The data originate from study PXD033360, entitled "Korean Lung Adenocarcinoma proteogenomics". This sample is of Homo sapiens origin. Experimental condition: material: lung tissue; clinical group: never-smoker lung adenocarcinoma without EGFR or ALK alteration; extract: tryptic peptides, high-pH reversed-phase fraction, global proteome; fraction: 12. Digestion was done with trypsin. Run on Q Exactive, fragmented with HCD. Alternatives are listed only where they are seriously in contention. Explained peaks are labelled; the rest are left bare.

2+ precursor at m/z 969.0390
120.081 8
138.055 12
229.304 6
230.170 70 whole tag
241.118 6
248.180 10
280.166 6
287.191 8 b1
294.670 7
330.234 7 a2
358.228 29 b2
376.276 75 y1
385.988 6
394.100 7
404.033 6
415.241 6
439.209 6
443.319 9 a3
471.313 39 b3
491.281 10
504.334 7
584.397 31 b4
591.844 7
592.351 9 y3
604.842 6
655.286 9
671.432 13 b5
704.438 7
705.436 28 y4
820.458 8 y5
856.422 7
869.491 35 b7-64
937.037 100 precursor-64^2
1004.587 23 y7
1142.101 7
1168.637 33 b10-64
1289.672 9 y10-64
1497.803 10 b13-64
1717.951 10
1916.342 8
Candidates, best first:
- (+229.16)-GALLSM(+15.99)DALDLTDK(+229.16), probability 0.99
Mods: a TMT 6/10/11-plex tag on the N-terminus, oxidation on M6 and a TMT 6/10/11-plex tag on K14 | Precursor mass error: +2.2 ppm | Matched intensity: 76% | Protein: Apoptosis-associated speck-like protein containing a CARD (PYCARD, Q9ULZ3)